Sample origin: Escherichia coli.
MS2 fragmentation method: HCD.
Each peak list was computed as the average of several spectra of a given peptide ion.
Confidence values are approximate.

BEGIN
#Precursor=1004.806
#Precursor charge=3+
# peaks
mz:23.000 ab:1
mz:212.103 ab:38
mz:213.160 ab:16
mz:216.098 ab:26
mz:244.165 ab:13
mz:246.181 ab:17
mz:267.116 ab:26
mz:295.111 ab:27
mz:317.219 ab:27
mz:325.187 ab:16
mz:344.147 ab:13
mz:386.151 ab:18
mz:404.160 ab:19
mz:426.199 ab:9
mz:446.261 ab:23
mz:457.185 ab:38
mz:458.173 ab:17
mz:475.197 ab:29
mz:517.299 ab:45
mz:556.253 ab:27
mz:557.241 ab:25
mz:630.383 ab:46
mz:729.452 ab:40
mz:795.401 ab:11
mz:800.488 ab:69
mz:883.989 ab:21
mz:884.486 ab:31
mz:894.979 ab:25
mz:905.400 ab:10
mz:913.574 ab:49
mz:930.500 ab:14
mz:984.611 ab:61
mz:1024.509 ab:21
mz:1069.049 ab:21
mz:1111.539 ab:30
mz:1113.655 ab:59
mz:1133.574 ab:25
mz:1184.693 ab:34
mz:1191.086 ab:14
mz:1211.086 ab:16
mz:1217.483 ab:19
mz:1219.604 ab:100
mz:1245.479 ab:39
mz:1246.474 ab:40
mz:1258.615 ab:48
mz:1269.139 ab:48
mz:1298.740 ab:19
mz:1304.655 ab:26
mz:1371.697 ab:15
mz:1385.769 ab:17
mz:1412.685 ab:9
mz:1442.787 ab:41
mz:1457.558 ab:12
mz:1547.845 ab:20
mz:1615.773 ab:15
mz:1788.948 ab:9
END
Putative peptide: MNTAVGDEGGY(ph)APNLGSNAEALAVIAEAVK
Estimated probability: 60%
Other candidates: MNT(ph)AVGDEGGYAPNLGSNAEALAVIAEAVK [35%]
Protein match: Enolase (eno, P0A6P9); Protein's organism: Escherichia coli
Marked peaks, assuming the first:
* 212.103 = internal-PN
* 213.160 = internal-VI
* 216.098 = internal-NT
* 246.181 = y2
* 317.219 = y3
* 325.187 = internal-PNL
* 446.261 = y4
* 517.299 = y5
* 556.253 = b6-H2O
* 557.241 = b6-NH3
* 630.383 = y6
* 729.452 = y7
* 800.488 = y8
* 883.989 = y18++
* 884.486 = y18++ isotope
* 913.574 = y9
* 984.611 = y10
* 1113.655 = y11
* 1184.693 = y12
* 1298.740 = y13
* 1385.769 = y14
* 1442.787 = y15